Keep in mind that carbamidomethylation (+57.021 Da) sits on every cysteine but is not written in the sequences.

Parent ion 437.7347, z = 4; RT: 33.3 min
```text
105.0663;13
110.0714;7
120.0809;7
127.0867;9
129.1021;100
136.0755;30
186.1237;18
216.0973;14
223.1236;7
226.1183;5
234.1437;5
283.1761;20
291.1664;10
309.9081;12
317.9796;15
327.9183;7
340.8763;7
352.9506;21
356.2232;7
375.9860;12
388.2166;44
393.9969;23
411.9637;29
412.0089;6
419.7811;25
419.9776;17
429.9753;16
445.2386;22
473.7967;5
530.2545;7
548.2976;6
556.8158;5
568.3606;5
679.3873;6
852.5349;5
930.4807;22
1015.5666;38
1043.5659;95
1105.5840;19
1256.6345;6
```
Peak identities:
m/z 1043.5659: b9
m/z 388.2166: y4
m/z 1015.5666: a9
m/z 136.0755: imm(Y)
m/z 445.2386: y5
m/z 930.4807: b8
m/z 283.1761: int PGK
m/z 1105.5840: y10
m/z 216.0973: b2
m/z 291.1664: y3
m/z 530.2545: b5
m/z 223.1236: y5^2
m/z 548.2976: b15^3
m/z 234.1437: y2
Suggested sequence: SQDKALMRLPYGPGKS 0.99
Modifications: none; Matched intensity: 47%; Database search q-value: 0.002; Protein: Secretogranin-2 (Scg2, Q03517); Protein positions: 460-475; Order not shown by the fragments: S1-Q2, D3-A5, M7-R8, P10-Y11

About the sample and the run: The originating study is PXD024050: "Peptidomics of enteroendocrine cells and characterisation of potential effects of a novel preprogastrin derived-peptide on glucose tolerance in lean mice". Species of origin: Mus musculus. A protease was not used on the sample before the peptides were measured. Instrument: Q Exactive.